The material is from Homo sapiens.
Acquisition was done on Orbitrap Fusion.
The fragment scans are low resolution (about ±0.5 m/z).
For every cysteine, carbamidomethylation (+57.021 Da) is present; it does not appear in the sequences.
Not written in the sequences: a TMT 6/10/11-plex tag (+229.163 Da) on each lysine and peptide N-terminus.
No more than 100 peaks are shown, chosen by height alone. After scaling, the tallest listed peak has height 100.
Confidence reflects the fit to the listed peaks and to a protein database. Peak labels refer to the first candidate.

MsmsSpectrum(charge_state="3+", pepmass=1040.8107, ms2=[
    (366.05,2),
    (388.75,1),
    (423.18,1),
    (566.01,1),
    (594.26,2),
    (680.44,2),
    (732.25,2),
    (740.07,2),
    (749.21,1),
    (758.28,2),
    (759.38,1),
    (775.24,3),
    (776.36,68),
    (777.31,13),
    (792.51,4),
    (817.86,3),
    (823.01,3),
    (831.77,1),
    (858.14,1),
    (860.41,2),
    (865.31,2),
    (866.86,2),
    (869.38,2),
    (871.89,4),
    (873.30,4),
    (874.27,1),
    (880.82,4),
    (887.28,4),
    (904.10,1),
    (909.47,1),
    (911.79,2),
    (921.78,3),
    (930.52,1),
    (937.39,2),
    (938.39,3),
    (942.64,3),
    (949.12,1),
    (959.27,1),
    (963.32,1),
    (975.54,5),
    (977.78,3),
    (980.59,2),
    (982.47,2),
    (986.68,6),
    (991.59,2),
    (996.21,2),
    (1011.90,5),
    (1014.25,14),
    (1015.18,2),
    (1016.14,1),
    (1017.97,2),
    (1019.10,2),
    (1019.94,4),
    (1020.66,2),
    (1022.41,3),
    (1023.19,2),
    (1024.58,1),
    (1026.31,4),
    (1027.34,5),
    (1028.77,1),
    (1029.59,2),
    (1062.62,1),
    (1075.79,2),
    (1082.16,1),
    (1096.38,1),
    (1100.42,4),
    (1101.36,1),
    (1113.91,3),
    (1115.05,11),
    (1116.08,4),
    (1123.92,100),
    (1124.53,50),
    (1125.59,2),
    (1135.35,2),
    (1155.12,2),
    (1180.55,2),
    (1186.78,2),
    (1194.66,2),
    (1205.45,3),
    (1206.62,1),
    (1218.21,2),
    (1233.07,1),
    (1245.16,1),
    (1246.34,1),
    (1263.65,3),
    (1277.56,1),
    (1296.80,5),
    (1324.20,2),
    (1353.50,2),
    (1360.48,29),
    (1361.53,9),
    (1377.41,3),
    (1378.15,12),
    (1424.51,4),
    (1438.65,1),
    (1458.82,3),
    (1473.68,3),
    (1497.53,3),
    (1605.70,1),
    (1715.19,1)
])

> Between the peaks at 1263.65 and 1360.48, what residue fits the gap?
Peak-to-peak difference 96.83; matches proline (P), residue mass 97.05.

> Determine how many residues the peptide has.
It contains 23 residues.

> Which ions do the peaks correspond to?
1100.42: y8 | 1263.65: y9 +Y | 1360.48: y10 +P | 1497.53: y11 +H | 921.78: y14^2 +EES | 1123.92: y18^2 | 594.26: b3 +SYN | 1473.68: b22^2 | 1115.05: y18-H2O^2 | 776.36: b5-H3PO4 | 873.30: b6-H3PO4 | 1438.65: b11-H3PO4 | 871.89: b13-H2O^2 | 1424.51: b22-H3PO4^2 | 777.31: b5-H3PO4 M+1 | 1101.36: y8 M+1 | 1361.53: y10 M+1

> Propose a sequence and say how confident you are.
  SYNVT[Phospho]PPPIEESHPYYQEIYNDR | 0.95

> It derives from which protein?
Bisphosphoglycerate mutase (BPGM, P07738), residues 118 to 140.

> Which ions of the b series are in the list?
b3 and b22.